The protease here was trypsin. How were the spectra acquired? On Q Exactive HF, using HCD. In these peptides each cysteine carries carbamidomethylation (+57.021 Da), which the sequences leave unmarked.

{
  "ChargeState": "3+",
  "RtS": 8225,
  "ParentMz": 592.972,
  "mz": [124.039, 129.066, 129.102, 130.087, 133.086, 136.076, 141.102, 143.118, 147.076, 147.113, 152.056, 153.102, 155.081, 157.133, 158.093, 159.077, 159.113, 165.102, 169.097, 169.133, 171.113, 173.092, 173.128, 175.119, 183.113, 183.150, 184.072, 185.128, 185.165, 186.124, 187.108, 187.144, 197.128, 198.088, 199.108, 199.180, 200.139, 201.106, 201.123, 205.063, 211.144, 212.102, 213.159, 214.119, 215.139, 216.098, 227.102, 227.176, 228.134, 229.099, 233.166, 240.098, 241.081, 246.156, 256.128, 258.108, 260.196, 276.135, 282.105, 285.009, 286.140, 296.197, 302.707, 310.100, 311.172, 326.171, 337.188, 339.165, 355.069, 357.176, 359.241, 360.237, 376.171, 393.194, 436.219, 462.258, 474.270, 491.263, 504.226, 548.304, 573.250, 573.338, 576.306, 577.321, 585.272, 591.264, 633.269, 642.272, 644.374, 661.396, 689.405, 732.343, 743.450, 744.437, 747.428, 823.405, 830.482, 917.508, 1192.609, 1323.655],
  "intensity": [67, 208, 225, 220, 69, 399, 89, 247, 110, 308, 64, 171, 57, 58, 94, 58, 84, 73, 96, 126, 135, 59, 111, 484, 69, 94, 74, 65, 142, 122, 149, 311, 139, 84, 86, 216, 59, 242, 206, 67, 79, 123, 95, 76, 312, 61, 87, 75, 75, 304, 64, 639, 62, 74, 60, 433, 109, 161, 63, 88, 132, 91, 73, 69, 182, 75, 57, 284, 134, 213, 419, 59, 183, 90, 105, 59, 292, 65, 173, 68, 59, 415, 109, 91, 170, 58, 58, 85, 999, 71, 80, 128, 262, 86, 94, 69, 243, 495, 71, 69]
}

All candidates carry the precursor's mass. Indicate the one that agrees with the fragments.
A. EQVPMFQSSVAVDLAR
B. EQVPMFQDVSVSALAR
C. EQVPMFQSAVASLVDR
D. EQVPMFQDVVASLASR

Candidate A, EQVPMFQSSVAVDLAR.

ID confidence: high, 99%
Peak assignments: 644.37 -> y(6) | 240.10 -> b(2)-H2O | 917.51 -> y(9) | 175.12 -> y(1) | 258.11 -> b(2) | 359.24 -> y(3) | 573.34 -> y(5) | 474.27 -> y(4) | 339.17 -> b(3)-H2O | 743.45 -> y(7) | 830.48 -> y(8) | 357.18 -> b(3) | 376.17 -> int(PMF) | 504.23 -> int(PMFQ) | 585.27 -> b(5) | 286.14 -> int(AVD) | 732.34 -> b(6) | 436.22 -> b(4)-H2O | 158.09 -> y(1)-NH3 | 246.16 -> y(2) | 1323.66 -> y(12) | 241.08 -> b(2)-NH3 | 591.26 -> int(PMFQS)